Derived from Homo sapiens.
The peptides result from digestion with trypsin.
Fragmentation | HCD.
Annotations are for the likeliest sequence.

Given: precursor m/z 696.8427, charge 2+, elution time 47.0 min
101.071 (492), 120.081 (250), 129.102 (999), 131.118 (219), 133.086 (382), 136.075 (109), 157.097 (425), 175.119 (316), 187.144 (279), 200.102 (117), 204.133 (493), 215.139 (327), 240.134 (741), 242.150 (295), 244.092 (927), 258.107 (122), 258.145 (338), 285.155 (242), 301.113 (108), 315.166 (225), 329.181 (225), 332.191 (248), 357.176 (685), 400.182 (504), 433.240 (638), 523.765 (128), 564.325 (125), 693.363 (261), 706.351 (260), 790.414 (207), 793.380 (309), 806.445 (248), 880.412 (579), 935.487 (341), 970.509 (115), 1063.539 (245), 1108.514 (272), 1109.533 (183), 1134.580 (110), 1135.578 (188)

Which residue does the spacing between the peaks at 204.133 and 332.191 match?
Taking the difference yields 128.058, in agreement with glutamine (Q), residue mass 128.059.

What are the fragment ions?
immonium Q 101.071, a1 129.102, b1 157.097, y2 204.133, b2 285.155, y3-NH3 315.166, y3 332.191, internal QDL 357.176, b3 400.182, y4 433.240, y6 706.351, y7 793.380, y8 880.412, y10 1108.514

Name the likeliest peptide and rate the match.
[+43.0058]-LQDLSSC[+57.0215]ITQGK 99%

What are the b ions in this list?
b1, b2 and b3.

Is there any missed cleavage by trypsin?
Count: 0.

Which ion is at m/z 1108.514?
For m/z 1108.514, the assignment is y10: the last 10 residues (DLSSCITQGK), charge 1+.

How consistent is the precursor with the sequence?
By calculation the m/z is 696.8430, which means an error of -0.5 ppm.